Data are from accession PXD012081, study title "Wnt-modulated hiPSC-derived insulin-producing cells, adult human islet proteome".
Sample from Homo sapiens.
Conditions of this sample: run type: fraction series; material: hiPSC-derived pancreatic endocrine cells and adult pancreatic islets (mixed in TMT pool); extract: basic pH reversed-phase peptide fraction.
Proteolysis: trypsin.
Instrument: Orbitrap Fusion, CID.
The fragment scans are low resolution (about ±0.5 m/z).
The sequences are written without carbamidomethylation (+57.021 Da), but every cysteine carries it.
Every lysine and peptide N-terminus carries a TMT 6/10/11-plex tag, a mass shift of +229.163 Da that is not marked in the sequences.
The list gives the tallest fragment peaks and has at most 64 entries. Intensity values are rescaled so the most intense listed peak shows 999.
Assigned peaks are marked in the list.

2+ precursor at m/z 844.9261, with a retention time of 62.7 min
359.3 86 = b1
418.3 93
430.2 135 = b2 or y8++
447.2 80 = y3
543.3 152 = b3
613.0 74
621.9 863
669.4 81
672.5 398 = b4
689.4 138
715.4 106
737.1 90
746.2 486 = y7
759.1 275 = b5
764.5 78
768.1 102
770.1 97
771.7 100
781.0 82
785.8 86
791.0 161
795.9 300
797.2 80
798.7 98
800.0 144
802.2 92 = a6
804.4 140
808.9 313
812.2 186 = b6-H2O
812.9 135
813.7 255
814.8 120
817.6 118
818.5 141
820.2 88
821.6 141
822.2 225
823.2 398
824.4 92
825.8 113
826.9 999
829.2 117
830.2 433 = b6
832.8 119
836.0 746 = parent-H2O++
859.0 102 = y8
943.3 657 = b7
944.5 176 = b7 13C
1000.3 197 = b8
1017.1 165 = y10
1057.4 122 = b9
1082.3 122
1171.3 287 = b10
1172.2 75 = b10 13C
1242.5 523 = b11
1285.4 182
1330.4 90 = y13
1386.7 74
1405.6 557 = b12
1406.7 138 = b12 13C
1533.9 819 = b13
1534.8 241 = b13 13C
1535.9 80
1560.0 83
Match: EAIESAIGGNAYQH
Assignment confidence: 99%
Modified residues: only the fixed ones | Mass error: +0.5 ppm | Matched intensity: 51% | Bonds covered: 12 of 13 | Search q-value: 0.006 | Protein: Dynein light chain Tctex-type 1 (DYNLT1, P63172) | Protein positions: 23-36 | Taxon: Homo sapiens | Termini: one end was not made by the enzyme | Order not shown by the fragments: A2-I3